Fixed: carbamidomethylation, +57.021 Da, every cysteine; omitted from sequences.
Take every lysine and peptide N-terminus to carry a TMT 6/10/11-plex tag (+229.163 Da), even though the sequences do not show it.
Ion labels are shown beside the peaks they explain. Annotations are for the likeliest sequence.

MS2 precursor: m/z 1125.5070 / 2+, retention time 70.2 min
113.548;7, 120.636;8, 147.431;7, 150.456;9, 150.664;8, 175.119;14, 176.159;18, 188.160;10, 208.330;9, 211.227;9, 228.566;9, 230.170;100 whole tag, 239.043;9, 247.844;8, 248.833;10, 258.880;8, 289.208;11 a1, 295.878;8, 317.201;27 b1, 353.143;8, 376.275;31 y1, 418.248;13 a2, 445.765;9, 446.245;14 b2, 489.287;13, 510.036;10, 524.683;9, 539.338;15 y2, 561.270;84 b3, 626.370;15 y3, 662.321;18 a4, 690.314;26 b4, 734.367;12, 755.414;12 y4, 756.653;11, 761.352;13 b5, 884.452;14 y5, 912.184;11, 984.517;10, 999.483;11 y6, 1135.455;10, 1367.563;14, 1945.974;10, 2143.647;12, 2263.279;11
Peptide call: SEDEAGCSSVDEESYK (confident, 99%)
Monoisotopic mass: 2249.0047 Da
Mass error: -2.3 ppm
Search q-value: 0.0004
Species: Homo sapiens
Residues whose order the peaks leave open: G6-V10

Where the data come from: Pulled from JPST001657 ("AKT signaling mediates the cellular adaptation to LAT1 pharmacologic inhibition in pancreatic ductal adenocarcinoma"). The sample was prepared from Homo sapiens. Recorded for this sample: strain: MIA PaCa-2; material: cells. Digestion of the proteins employed trypsin. The instrument in this experiment was Q Exactive.